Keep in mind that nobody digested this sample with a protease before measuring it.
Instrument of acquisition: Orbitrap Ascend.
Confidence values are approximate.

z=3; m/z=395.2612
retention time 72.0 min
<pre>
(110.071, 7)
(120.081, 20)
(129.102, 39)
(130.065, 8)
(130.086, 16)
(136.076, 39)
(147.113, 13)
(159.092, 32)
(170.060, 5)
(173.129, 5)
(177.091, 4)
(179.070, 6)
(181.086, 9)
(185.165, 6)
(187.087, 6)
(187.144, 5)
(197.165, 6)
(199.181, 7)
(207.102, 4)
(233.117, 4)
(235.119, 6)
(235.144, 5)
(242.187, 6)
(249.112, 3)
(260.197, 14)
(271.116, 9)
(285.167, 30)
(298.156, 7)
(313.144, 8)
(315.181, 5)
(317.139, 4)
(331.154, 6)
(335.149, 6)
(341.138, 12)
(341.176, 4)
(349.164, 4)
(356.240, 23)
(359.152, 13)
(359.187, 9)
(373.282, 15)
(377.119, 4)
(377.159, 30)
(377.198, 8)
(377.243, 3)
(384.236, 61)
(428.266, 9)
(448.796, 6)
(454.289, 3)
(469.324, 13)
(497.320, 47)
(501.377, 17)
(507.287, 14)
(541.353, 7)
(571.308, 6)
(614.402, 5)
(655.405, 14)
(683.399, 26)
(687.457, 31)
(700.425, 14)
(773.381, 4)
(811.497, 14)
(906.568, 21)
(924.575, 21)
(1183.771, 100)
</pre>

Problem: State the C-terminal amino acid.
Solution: Residue: lysine (K).

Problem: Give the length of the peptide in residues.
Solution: A total of 9 residues.

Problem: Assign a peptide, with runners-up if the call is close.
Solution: RQVLWKLLK (0.99)

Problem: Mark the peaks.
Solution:
  129.10 y1-H2O
  130.09 y1-NH3
  147.11 y1
  159.09 imm. W
  187.14 y3++
  242.19 y2-H2O
  260.20 y2
  285.17 b2
  315.18 WK internal
  356.24 a3
  373.28 y3
  384.24 b3
  428.27 LWK internal
  469.32 a4
  497.32 b4
  501.38 y4
  541.35 LWKL internal
  655.41 a5
  683.40 b5
  687.46 y5
  811.50 b6
  906.57 b7-H2O
  924.58 b7
  1183.77 precursor

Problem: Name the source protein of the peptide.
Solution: Methylated-DNA--protein-cysteine methyltransferase (MGMT, P16455), residues 96 to 104.

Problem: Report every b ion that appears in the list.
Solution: b2, b3, b4, b5, b6 and b7.

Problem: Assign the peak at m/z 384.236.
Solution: The signal at m/z 384.236 corresponds to b3, namely the first 3 residues (RQV), charge 1+.

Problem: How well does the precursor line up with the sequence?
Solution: +1.4 ppm, based on a calculated m/z of 395.2606.